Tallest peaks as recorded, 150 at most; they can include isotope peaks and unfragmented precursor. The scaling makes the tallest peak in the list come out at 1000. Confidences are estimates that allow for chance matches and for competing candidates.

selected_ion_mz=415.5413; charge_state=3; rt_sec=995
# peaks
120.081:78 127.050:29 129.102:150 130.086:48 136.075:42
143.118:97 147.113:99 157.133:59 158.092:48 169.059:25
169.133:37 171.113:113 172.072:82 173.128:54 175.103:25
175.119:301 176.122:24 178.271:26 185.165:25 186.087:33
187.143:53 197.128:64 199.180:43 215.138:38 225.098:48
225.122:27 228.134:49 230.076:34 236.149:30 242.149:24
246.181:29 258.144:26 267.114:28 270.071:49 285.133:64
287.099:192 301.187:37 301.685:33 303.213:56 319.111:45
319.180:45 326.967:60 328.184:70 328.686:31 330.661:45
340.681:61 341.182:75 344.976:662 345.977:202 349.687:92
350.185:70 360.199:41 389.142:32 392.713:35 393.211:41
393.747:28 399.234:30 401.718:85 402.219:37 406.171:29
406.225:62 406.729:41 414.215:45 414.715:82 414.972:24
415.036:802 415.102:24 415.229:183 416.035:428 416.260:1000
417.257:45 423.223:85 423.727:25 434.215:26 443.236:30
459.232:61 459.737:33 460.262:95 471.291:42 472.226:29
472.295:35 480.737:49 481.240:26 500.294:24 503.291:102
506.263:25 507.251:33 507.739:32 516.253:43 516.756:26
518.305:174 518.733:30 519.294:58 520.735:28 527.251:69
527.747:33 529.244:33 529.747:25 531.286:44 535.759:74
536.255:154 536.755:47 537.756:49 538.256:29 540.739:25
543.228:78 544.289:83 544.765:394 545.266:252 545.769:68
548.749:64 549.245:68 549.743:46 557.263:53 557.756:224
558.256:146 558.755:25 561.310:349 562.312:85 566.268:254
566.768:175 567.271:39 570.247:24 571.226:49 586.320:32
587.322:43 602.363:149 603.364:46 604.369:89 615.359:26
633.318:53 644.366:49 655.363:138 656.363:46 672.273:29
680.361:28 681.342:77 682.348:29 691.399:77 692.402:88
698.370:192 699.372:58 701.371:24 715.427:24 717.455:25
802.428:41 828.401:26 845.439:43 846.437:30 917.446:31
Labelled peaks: no ion series assigned
Interpretation: no peptide assigned
Neutral mass: 1243.602 Da

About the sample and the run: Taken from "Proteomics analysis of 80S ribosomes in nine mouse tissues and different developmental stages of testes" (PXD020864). Sampled organism(s): Mus musculus. Experimental condition: material: kidney; time: adult; extract: 80S ribosome (monosome) proteins. Protein cleavage by trypsin. Fragmentation: HCD; instrument: Orbitrap Fusion Lumos.